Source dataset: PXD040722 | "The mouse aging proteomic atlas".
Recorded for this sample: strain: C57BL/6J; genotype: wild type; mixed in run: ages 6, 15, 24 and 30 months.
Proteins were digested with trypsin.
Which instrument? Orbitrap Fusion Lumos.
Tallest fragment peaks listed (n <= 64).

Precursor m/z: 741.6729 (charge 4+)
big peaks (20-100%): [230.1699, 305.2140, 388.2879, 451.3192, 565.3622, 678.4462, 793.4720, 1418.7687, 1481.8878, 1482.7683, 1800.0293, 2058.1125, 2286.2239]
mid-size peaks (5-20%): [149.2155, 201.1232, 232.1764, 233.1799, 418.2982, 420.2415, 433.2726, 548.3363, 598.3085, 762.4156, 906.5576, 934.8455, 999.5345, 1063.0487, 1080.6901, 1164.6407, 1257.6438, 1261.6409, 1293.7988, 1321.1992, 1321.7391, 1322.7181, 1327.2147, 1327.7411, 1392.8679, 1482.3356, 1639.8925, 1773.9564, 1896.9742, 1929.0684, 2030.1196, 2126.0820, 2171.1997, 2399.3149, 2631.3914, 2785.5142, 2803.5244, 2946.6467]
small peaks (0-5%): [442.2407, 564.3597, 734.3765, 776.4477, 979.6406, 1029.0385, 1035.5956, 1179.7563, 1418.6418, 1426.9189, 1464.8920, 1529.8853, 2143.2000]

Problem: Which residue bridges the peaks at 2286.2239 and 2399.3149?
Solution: The difference is 113.0910, which corresponds to leucine or isoleucine (L/I), residue mass 113.0841.

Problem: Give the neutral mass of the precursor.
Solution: That works out to 2962.662 Da: (m/z − 1.00728) × 4.

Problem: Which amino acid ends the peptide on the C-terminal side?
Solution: That is lysine (K).

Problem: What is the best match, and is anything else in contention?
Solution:
1. (tmtpro)-QK(tmtpro)K(tmtpro)EEEDEELDLNK(tmtpro) (confident)

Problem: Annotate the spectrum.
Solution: 451.3192 [y1 +K(tmtpro)], 565.3622 [y2 +N], 678.4462 [y3 +L], 793.4720 [y4 +D], 906.5576 [y5 +L], 1035.5956 [y6 +E], 1164.6407 [y7 +E], 433.2726 [b1 +(tmtpro)-Q], 1426.9189 [b4 +K(tmtpro)K(tmtpro)E], 1800.0293 [b7 +EED], 1929.0684 [b8 +E], 2058.1125 [b9 +E], 2171.1997 [b10 +L], 2286.2239 [b11 +D], 2399.3149 [b12 +L], 548.3363 [y2-NH3], 776.4477 [y4-NH3], 2030.1196 [a9], 2143.2000 [a10], 1482.3356 [parent²⁺], 305.2140 [whole tag]

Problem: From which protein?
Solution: Wings apart-like protein homolog (Wapl, Q65Z40), residues 1104 to 1117.

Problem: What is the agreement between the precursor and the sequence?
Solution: The deviation from the calculated m/z of 741.6724 is +0.7 ppm.

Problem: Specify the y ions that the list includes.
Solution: y1, y2, y3, y4, y5, y6 and y7.